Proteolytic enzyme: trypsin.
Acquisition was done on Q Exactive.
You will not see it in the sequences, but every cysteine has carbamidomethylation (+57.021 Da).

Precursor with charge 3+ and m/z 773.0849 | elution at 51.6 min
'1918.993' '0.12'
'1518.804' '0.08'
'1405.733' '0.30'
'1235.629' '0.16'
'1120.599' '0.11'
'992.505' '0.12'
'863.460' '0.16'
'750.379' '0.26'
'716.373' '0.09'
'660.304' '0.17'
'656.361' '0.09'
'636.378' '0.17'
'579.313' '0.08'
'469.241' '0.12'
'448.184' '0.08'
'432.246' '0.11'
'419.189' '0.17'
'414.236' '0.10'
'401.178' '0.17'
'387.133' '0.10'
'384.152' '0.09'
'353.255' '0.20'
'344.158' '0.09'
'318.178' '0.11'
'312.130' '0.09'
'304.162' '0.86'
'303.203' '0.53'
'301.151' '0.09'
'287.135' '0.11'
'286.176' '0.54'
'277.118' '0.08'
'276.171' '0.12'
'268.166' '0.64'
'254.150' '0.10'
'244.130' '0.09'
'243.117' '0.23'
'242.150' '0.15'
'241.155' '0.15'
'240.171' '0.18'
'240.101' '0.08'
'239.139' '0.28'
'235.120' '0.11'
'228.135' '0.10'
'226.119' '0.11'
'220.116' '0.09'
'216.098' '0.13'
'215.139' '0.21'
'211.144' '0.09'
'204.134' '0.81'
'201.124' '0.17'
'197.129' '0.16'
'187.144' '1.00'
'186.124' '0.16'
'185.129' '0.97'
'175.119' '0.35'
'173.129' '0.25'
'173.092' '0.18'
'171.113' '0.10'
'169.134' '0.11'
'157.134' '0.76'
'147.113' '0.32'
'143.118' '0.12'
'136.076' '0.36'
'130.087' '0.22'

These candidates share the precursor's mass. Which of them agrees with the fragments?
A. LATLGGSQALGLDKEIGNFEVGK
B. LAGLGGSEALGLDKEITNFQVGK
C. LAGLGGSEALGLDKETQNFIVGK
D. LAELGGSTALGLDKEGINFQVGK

A, peptide LATLGGSQALGLDKEIGNFEVGK. Looking at matched b and y ions, we get 15 for A, 5 for B, 5 for C and 4 for D.

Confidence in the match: 0.99
Fragment assignments: 187.144 TL-CO internal, 185.129 b2, 204.134 y2, 157.134 a2, 268.166 b3-H2O, 286.176 b3, 303.203 y3, 147.113 y1, 1405.733 y13, 750.379 y7, 130.087 y1-NH3, 215.139 TL internal, 173.092 AT internal, 197.129 TL-H2O internal, 863.460 y8, 1235.629 y11, 186.124 y2-H2O, 242.150 ALG internal, 216.098 SQ internal, 1918.993 y19, 143.118 LG-CO internal, 992.505 y9, 432.246 y4, 287.135 SQA internal, 1120.599 y10, 228.135 LGG internal, 414.236 y4-H2O, 171.113 LG internal, 244.130 DK internal, 344.158 GSQA internal, 1518.804 y14, 579.313 y5, 277.118 FE internal, 448.184 GNFE internal